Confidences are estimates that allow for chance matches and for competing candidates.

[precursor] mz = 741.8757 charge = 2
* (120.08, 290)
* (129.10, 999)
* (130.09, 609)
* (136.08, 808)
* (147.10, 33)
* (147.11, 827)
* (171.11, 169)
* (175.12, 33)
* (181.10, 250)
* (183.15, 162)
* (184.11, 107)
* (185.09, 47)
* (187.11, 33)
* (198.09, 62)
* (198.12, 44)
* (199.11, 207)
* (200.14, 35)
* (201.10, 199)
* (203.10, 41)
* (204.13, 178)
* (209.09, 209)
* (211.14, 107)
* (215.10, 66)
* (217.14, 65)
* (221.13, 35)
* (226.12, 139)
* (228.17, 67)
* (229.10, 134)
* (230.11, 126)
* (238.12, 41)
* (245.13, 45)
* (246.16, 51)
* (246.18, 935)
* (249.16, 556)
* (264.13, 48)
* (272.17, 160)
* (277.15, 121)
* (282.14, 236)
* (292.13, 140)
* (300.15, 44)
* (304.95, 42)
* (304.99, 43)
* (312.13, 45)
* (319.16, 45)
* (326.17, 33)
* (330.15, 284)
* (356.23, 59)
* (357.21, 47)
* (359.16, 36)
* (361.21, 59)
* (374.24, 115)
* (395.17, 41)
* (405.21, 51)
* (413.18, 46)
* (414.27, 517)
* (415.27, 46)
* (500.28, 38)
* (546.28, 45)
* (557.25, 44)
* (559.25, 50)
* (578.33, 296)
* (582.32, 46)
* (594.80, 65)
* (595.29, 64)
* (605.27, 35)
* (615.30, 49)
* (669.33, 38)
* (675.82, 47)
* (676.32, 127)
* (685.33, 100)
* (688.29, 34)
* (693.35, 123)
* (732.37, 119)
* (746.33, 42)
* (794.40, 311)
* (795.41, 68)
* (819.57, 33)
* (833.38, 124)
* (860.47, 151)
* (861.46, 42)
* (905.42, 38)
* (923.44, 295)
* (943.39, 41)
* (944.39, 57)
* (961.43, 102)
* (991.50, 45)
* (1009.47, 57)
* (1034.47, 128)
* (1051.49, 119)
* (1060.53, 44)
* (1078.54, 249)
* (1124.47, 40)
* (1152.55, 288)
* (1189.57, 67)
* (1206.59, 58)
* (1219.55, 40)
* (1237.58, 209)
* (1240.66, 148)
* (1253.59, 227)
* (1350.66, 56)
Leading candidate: LYQSMKEELDVK
Assignment confidence: firm, 99%
Competing matches: none
Monoisotopic mass: 1481.7436 Da
Intensity explained: 45%
Cleavages seen: 10 of 11
Measured neutral mass: 1481.737 Da
Fragment assignments: {"129.10": "y1-H2O", "130.09": "y1-NH3", "136.08": "Y immonium", "147.11": "y1", "228.17": "y2-H2O", "246.18": "y2", "249.16": "a2", "277.15": "b2", "361.21": "y3", "405.21": "b3", "594.80": "y10-H2O^2", "595.29": "y10-NH3^2", "605.27": "b5-H2O", "676.32": "y11-H2O^2", "685.33": "y11^2", "732.37": "y6", "860.47": "y7", "991.50": "y8", "1009.47": "b8", "1060.53": "y9-H2O", "1078.54": "y9", "1189.57": "y10-NH3", "1206.59": "y10", "1219.55": "b10-H2O", "1237.58": "b10"}

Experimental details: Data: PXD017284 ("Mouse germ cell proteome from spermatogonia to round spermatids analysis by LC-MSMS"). Sample organism: Mus musculus. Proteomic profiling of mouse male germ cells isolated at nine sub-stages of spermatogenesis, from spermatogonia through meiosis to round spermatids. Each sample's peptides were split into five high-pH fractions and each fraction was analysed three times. Recorded for this sample: material: male germ cells; fraction: fraction 1. The peptides result from digestion with trypsin. Instrument and fragmentation method: Q Exactive HF, HCD.